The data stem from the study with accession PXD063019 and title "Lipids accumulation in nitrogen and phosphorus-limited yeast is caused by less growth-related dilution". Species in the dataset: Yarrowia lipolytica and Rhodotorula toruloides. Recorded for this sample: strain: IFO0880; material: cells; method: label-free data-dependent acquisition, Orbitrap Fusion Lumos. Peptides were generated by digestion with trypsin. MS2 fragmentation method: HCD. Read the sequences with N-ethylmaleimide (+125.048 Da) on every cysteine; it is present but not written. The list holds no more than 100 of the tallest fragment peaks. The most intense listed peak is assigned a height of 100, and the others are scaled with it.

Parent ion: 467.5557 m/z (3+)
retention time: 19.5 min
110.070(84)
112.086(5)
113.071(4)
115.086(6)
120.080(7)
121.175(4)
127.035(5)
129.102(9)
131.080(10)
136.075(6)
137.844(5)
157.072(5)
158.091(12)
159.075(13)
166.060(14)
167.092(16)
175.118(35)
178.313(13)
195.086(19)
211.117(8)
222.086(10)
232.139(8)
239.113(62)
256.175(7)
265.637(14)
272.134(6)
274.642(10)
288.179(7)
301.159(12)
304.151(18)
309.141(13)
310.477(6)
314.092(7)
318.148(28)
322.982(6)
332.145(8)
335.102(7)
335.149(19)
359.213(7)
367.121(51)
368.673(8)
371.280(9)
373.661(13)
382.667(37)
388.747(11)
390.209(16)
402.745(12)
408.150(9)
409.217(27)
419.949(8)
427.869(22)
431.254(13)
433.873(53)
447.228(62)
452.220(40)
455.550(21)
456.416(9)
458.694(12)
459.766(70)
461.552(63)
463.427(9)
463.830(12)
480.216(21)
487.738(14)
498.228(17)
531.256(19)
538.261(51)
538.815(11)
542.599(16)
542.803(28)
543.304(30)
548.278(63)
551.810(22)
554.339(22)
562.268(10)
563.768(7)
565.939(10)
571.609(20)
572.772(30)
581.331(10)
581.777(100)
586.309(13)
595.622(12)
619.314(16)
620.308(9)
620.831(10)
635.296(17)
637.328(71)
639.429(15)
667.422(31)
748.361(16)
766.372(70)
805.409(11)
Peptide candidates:
1) THTSAHEVESFR (99%)
Chemical formula: C59H89N19O21
Calculated monoisotopic mass: 1399.6480 Da
Intensity explained: 50%
Neutral mass: 1399.645 Da
Order not shown by the fragments: S10-F11
Matched peaks: 581.777 (y10(2+)), 110.070 (imm H), 637.328 (y5), 766.372 (y6), 461.552 (prec-18(3+)), 239.113 (b2), 433.873 (y11(3+)), 538.261 (y4), 452.220 (y7(2+)), 382.667 (b7(2+)), 175.118 (y1), 572.772 (y10-18(2+)), 318.148 (b6(2+)), 409.217 (y3), 480.216 (b5-18), 531.256 (y9(2+)), 498.228 (b5), 635.296 (b6), 619.314 (y5-18), 748.361 (y6-18), 487.738 (y8(2+)), 309.141 (b6-18(2+)), 373.661 (b7-18(2+)), 159.075 (internal SA), 158.091 (y1-17), 131.080 (internal SA-28), 620.308 (y5-17), 211.117 (a2), 120.080 (imm F), 112.086 (imm R-17)